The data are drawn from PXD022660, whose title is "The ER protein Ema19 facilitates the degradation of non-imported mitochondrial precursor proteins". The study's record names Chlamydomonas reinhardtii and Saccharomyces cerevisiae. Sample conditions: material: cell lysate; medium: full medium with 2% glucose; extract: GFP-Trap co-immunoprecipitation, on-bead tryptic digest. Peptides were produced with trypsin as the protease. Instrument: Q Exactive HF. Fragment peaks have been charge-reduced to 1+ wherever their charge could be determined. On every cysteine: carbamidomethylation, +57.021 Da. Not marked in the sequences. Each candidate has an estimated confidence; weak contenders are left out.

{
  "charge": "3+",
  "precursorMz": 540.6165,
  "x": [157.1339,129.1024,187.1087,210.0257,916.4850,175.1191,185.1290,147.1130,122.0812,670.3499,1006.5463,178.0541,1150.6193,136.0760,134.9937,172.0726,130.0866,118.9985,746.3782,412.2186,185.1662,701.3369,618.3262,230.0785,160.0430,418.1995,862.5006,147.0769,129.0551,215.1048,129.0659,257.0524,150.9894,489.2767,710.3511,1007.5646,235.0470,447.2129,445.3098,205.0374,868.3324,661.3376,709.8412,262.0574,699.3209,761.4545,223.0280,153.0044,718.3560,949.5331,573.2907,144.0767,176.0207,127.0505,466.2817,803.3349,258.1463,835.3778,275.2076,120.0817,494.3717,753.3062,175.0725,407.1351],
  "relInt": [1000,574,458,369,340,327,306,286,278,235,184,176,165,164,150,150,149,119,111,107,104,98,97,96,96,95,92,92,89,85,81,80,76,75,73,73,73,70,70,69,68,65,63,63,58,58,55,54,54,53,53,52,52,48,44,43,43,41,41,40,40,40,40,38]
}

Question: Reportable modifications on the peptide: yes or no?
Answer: None.

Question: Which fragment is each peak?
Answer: 129.10 -> y1-18; 130.09 -> y1-17; 147.11 -> y1; 157.13 -> a2; 185.13 -> b2; 275.21 -> y2; 445.31 -> y4; 661.34 -> y14^2; 709.84 -> y15-17^2; 718.36 -> y15^2; 761.45 -> y7; 862.50 -> y8; 949.53 -> y9; 1006.55 -> y10; 1150.62 -> y12

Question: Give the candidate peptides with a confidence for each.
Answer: ALNGNGSGSTNTTGLKK, 0.99